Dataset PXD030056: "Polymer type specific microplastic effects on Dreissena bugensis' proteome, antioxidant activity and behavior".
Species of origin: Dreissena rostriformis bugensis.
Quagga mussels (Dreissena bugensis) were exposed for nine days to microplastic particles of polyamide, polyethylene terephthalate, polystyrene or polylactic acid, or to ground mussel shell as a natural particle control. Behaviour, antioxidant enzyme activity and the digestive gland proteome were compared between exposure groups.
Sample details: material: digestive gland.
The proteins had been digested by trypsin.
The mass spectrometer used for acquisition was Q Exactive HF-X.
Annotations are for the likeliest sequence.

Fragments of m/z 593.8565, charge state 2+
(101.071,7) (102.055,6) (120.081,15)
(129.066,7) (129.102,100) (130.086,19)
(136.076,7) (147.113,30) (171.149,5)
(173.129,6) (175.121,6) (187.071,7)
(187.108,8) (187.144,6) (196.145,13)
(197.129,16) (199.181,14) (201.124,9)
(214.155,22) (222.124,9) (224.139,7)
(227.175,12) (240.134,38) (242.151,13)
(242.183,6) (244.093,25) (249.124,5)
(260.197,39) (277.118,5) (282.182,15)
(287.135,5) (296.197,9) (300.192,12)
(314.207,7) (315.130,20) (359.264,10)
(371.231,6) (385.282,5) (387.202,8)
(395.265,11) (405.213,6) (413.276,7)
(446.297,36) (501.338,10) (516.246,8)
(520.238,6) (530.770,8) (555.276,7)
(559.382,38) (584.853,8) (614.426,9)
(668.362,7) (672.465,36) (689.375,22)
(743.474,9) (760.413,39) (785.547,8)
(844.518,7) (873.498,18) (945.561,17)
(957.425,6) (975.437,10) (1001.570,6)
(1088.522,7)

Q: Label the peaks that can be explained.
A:
101.071: a1
102.055: immonium E
129.102: y1-H2O
130.086: y1-NH3
147.113: y1
214.155: a2
224.139: b2-H2O
242.151: b2
260.197: y2
371.231: y3-NH3
501.338: y4
555.276: b5-H2O
584.853: precursor-H2O(2+)
614.426: y5
668.362: b6-H2O
743.474: y6
844.518: y7
945.561: y8

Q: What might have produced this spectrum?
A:
1. QITTEILQLK, high

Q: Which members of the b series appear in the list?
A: b2.